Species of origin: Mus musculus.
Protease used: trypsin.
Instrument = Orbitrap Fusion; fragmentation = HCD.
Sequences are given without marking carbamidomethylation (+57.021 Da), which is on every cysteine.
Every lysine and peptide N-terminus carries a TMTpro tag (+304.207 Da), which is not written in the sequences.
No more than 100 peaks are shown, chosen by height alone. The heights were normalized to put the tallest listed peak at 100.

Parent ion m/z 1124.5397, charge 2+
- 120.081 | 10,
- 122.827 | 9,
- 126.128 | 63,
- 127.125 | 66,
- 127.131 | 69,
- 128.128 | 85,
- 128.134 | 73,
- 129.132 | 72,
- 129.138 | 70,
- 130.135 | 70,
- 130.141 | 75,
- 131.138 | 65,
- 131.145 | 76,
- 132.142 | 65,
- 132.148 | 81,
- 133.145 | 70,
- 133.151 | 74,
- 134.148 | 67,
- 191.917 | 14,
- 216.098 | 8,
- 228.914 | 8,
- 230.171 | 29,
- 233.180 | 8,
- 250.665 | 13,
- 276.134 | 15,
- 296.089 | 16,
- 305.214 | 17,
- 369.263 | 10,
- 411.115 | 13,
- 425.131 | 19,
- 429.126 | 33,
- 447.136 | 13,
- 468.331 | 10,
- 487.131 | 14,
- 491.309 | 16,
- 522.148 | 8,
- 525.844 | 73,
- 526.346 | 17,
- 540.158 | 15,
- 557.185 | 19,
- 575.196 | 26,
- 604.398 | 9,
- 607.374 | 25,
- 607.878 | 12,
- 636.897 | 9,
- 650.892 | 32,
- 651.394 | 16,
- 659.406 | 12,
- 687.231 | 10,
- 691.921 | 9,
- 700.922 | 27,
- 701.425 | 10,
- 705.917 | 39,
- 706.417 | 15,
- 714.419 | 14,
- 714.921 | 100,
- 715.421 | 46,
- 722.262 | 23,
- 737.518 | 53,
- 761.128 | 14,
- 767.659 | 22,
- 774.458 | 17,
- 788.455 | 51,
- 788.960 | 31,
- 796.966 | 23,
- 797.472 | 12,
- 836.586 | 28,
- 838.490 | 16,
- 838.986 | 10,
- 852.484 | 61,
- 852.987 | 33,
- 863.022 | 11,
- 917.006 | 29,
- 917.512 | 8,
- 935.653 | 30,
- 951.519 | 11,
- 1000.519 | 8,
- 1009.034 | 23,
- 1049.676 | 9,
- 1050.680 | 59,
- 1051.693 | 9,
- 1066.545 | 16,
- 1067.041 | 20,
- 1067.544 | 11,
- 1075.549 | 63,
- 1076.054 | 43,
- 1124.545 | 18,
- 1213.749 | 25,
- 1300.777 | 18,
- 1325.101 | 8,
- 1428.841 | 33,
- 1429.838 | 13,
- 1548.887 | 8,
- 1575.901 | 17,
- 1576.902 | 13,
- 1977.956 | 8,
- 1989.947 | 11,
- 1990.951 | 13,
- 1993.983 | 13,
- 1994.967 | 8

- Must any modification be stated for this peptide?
  Modified: yes (phosphorylation on S11).

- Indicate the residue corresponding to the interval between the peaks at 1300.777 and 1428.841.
  Delta = 128.064; match: glutamine (Q) (residue mass 128.059).

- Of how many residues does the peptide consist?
  13 residues.

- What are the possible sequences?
  * KVVDYSQFQES[+79.9663]DD: almost certain, 99%

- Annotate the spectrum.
  737.518: b_1
836.586: b_2
935.653: b_3
1050.680: b_4
1213.749: b_5
1300.777: b_6
650.892: b_6^2+
1428.841: b_7
714.921: b_7^2+
1575.901: b_8
788.455: b_8^2+
852.484: b_9^2+
917.006: b_10^2+
447.136: y_4-98
575.196: y_5-98
722.262: y_6-98
705.917: b_7-18^2+
951.519: b_11-98^2+
1009.034: b_12-98^2+
1075.549: p-98^2+
1124.545: p^2+
216.098: int(SQ)
276.134: int(QF)
120.081: Imm-F
305.214: cleaved tag
126.128: tag reporter
127.125: tag reporter
127.131: tag reporter
128.128: tag reporter
128.134: tag reporter
129.132: tag reporter
129.138: tag reporter
130.135: tag reporter
130.141: tag reporter
131.138: tag reporter
131.145: tag reporter
132.142: tag reporter
132.148: tag reporter
133.145: tag reporter
133.151: tag reporter
134.148: tag reporter
651.394: b_6^2+ 13C
706.417: b_7-18^2+ 13C
715.421: b_7^2+ 13C
788.960: b_8^2+ 13C
852.987: b_9^2+ 13C
917.512: b_10^2+ 13C
1051.693: b_4 13C
1076.054: p-98^2+ 13C
1429.838: b_7 13C
1576.902: b_8 13C